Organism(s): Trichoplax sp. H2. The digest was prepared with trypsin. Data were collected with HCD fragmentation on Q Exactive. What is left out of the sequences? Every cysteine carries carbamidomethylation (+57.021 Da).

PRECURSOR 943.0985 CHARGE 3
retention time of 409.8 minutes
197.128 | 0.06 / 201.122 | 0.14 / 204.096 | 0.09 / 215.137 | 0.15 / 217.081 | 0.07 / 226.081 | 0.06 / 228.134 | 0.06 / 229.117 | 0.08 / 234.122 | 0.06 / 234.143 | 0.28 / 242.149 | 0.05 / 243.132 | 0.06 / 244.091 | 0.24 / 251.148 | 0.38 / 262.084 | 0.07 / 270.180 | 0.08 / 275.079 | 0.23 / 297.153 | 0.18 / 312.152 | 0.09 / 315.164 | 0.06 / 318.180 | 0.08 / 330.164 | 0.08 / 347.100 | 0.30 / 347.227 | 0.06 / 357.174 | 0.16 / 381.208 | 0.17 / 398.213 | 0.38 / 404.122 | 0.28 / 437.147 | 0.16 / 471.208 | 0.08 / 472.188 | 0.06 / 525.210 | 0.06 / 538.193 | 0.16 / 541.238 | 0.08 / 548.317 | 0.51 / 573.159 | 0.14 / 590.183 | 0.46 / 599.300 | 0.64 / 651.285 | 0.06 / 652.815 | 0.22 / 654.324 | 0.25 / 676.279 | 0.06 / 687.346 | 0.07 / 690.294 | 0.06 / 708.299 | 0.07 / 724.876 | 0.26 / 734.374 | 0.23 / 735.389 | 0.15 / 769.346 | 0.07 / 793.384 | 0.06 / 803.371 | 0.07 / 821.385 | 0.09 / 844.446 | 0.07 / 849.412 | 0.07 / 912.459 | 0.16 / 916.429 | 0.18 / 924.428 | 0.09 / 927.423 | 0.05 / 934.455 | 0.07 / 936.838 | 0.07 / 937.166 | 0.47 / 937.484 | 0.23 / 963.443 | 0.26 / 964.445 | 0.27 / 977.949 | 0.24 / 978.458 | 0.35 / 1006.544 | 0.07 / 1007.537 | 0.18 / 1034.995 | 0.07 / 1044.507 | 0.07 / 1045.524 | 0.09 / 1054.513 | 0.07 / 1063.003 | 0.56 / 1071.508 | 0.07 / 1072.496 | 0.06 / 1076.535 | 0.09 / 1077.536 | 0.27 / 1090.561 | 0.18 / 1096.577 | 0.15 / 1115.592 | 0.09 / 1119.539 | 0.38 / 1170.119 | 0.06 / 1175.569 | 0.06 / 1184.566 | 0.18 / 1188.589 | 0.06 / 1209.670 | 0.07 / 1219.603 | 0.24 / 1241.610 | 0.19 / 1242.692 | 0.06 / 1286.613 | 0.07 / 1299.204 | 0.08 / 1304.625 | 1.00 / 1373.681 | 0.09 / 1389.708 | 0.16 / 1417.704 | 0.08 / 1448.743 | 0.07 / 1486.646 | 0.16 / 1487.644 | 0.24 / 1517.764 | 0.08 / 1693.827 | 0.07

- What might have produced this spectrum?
  DACNELGLTCFEIPYKFDLCFSK, confident, 99%

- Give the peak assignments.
  y(10) at 1304.625, y(17)(2+) at 1063.003, b(5) at 590.183, y(18)(2+) at 1119.539, y(15)(2+)+i at 978.458, b(3) at 347.100, y(2) at 234.143, int. CNE at 404.122, y(5) at 654.324, y(15)(2+) at 977.949, y(10)(2+) at 652.815, y(7) at 916.429, y(3) at 381.208, int. NEL at 357.174, int. TCFE at 538.193, int. CFE at 437.147, b(5)-NH3 at 573.159, y(4) at 541.238, y(11) at 1417.704, y(8) at 1044.507, y(13) at 1693.827, y(10)-H2O at 1286.613, y(6) at 769.346, y(19)-NH3(2+) at 1175.569, y(14)(2+) at 927.423

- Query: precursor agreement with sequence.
  Computed m/z 943.0974, giving +1.2 ppm error.

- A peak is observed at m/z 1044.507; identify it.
  That's y(8) at m/z 1044.507, in other words the last 8 residues (KFDLCFSK), charge 1+.